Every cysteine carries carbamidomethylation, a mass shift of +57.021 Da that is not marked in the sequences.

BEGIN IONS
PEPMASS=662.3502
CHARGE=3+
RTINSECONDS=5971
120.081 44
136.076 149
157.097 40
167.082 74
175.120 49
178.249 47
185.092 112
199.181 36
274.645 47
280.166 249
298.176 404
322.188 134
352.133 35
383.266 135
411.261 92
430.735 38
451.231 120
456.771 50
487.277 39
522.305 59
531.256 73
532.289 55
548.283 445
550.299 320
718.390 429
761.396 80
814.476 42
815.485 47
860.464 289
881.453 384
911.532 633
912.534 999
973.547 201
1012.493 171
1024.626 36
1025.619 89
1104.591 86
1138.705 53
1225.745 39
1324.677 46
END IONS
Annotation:
120.081  imm. F
136.076  imm. Y
157.097  GV internal
175.120  y1
274.645  y4²⁺
322.188  y2
352.133  MYG internal
430.735  b9²⁺
451.231  b4
487.277  b10²⁺
522.305  a5
531.256  y4-NH3
532.289  b5-H2O
548.283  y4
550.299  b5
718.390  y6
761.396  b8
860.464  b9
881.453  y7
973.547  b10
1012.493  y8
1104.591  b11
1324.677  b13
Sequences that fit:
1. EALHVPGGVLMYGIPEFR	almost certain
Modifications: none
Monoisotopic mass: 1984.0241 Da
Explained intensity: 52%
Precursor neutral mass: 1984.029 Da
Cleavage: one end was not made by the enzyme
Residues whose order the peaks leave open: E1-H4, P6-G8, P15-E16

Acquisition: Species of origin: Moorella thermoacetica ATCC 39073. Sample conditions: strain: ATCC 39073. Digest: trypsin. The instrument in this experiment was Orbitrap Fusion Lumos; ions were fragmented by HCD.